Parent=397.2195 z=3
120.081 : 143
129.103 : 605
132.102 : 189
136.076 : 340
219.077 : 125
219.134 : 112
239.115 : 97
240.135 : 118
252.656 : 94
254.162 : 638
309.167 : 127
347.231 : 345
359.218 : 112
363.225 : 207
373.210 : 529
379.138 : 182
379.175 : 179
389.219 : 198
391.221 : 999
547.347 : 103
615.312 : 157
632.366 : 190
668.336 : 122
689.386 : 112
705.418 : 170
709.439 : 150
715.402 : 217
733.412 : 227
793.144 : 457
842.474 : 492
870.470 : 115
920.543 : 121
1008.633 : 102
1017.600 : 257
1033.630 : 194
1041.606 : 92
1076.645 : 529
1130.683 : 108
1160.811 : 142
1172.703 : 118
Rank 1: RPHLAGTHTSL (99%)
PTMs: none | Chemical formula: C51H84N18O15 | Error: +0.3 ppm | Intensity explained: 47% | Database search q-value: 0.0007 | Species: Homo sapiens
Fragment ions: 132.102: y1 | 219.134: y2 | 615.312: y6 | 254.162: b2 | 391.221: b3 | 252.656: b4++ | 632.366: b6 | 733.412: b7 | 870.470: b8 | 668.336: y7-H2O | 373.210: b3-H2O | 715.402: b7-H2O | 363.225: a3 | 705.418: a7 | 842.474: a8

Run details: The sample was sourced from Homo sapiens. Conditions of this sample: material: lung tumor tissue; clinical group: non-small cell lung carcinoma; extract: MHC class I immunoprecipitation (W6/32), eluted peptides. Which protease was used? None; the peptides were measured undigested. The spectra were recorded on orbitrap.